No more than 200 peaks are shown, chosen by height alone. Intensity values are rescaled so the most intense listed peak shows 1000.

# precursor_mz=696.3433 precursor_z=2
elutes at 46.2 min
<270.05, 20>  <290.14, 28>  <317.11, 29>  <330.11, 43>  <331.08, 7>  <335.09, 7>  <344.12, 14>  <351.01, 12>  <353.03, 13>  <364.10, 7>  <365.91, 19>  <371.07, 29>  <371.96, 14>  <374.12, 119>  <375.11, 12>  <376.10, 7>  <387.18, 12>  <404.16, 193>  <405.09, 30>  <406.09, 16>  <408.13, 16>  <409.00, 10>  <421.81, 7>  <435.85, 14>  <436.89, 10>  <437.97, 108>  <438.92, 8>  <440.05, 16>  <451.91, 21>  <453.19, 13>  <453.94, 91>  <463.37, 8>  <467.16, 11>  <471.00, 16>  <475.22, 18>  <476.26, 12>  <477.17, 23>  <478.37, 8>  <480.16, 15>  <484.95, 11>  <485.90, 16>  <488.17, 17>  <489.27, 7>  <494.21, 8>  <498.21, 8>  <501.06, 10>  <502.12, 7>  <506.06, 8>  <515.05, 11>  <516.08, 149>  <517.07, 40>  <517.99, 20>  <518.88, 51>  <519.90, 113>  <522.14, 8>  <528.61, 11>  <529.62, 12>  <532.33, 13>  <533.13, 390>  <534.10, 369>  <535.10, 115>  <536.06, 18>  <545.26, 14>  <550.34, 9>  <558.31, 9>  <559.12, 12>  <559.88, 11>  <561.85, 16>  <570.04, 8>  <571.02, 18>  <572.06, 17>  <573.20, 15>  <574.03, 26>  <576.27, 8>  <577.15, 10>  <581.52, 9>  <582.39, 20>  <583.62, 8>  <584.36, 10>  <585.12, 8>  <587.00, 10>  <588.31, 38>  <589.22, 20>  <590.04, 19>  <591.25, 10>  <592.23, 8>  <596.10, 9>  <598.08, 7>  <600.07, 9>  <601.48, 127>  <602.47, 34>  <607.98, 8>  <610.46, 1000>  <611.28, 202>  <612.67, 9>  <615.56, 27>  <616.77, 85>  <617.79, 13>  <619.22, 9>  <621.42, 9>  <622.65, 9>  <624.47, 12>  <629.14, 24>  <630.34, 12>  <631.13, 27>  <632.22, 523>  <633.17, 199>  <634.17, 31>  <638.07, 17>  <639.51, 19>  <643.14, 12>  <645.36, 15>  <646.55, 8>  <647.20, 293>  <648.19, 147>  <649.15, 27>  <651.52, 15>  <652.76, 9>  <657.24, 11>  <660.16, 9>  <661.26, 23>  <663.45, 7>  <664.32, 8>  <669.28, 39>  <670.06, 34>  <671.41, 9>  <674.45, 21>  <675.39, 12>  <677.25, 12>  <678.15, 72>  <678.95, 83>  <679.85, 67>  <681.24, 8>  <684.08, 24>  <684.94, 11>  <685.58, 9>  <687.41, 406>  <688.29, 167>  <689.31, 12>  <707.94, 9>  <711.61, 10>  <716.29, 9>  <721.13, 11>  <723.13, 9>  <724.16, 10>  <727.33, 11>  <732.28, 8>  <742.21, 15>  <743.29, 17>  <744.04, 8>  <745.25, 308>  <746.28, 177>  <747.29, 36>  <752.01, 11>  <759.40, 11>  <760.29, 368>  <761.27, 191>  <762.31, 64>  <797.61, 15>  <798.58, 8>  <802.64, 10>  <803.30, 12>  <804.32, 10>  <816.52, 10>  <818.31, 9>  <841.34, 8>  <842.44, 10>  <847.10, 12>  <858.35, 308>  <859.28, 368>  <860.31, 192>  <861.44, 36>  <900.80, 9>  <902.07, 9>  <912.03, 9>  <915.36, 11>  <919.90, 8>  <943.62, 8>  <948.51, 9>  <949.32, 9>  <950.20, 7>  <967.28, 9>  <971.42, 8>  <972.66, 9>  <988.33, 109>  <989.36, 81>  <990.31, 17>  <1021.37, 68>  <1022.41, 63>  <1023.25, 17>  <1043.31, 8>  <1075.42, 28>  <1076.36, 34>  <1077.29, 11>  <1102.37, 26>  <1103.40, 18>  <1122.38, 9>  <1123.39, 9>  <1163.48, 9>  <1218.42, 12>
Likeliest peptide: GDPTYLIVENDR - very high, 99%
Modified residues: none | Chemical formula: C60H94N16O22 | Neutral mass: 1390.672 Da | Order not fixed by the main ion series: G1-D2, P3-T4, D11-R12
Assignments:
mz,ion
290.14,y2
404.16,y3
533.13,y4
632.22,y5
745.25,y6
858.35,y7
1021.37,y8
610.46,y10^2
371.07,b4
647.20,b6
760.29,b7
859.28,b8
988.33,b9
1102.37,b10
629.14,b6-H2O
516.08,b5-H2O or y4-NH3
687.41,p-H2O^2
405.09,y3 13C
630.34,b6-H2O 13C
633.17,y5 13C
648.19,b6 13C
746.28,y6 13C
761.27,b7 13C
860.31,b8 13C
989.36,b9 13C
1103.40,b10 13C

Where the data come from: Proteins were proteolysed with trypsin. Fragmentation = CID. Expect fragment mass errors of up to 0.5 m/z.